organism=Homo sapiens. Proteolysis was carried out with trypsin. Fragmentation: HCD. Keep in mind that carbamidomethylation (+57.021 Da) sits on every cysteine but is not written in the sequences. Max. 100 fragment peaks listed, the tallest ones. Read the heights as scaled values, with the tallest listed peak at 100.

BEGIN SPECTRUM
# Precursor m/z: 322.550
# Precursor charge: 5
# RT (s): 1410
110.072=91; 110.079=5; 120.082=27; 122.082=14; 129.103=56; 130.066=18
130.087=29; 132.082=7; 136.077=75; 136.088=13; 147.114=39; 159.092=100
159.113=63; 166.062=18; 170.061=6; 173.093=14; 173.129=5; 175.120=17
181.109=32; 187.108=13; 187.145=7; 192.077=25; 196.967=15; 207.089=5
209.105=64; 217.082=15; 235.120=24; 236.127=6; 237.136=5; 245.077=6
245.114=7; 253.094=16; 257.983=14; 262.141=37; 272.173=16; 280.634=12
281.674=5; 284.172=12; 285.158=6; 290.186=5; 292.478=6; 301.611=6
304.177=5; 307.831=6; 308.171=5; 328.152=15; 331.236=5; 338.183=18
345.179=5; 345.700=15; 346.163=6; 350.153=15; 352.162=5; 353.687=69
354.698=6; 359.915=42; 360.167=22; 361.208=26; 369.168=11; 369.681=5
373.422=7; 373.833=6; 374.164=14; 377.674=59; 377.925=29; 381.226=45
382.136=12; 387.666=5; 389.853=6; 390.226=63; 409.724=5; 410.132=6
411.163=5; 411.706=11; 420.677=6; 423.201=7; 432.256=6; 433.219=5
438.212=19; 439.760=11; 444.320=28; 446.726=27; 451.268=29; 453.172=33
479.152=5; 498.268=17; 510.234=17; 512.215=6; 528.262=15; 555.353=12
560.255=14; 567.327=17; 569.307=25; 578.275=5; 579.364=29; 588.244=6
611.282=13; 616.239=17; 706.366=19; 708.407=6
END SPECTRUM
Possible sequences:
* TAHDEYWHAHVDK [firm, 99%]
Modifications: none | Molecular formula: C72H97N21O22 | Calculated monoisotopic mass: 1607.7117 Da | Share of listed intensity explained: 41% | Neutral mass: 1607.714 Da | Order taken from the database: T1-A2, H3-E5
Explained peaks: y1 = 147.114, y2 = 262.141, y3 = 361.208, y3^2+ = 181.109, y4 = 498.268, y5 = 569.307, y5^2+ = 285.158, y6 = 706.366, y6^2+ = 353.687, y6^3+ = 236.127, y7^2+ = 446.726, y8^2+ = 528.262, b2 = 173.093, y1-18 = 129.103, y1-17 = 130.087, y2-17 = 245.114, y7-17^2+ = 438.212, AHV internal = 308.171, HAH internal = 346.163, HVD internal = 352.162, HDE internal = 382.136, AHVD internal = 423.201, AHDE internal = 453.172, imm(H) = 110.072, imm(Y) = 136.077, imm(W) = 159.092